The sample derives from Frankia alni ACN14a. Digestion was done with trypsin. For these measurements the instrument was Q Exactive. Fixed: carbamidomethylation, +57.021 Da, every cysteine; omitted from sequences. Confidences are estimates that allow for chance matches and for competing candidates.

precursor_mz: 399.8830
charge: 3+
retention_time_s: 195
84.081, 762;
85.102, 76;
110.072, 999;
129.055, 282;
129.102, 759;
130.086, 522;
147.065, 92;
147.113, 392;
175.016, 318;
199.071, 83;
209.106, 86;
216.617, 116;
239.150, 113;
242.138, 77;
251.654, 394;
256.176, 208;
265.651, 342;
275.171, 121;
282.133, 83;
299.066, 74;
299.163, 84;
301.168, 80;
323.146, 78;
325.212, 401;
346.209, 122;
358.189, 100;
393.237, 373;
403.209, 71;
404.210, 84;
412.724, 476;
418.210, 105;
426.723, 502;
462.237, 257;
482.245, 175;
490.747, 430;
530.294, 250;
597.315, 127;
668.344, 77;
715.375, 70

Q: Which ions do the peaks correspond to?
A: 147.113 -> y1 +K, 275.171 -> y3 +GA, 346.209 -> y4 +A, 242.138 -> y5^2+ +H, 597.315 -> y6 +N, 299.163 -> y6^2+, 668.344 -> y7 +A, 403.209 -> y8^2+ +H, 256.176 -> b2 +VR, 393.237 -> b3 +H, 530.294 -> b4 +H, 265.651 -> b4^2+, 301.168 -> b5^2+ +A, 715.375 -> b6 +N, 358.189 -> b6^2+, 426.723 -> b7^2+ +H, 462.237 -> b8^2+ +A, 490.747 -> b9^2+ +G, 129.102 -> y1-H2O, 130.086 -> y1-NH3, 239.150 -> b2-NH3, 418.210 -> b7-NH3^2+, 482.245 -> b9-NH3^2+, 323.146 -> int HAN, 84.081 -> immonium K-NH3, 110.072 -> immonium H

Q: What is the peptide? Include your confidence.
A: VRHHANHAGAK
Posterior probability: 99%

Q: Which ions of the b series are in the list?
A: b2, b3, b4, b5, b6, b7, b8 and b9.

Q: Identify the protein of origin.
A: Ribosome hibernation promoting factor (hpf, Q0RR58), residues 102 to 112.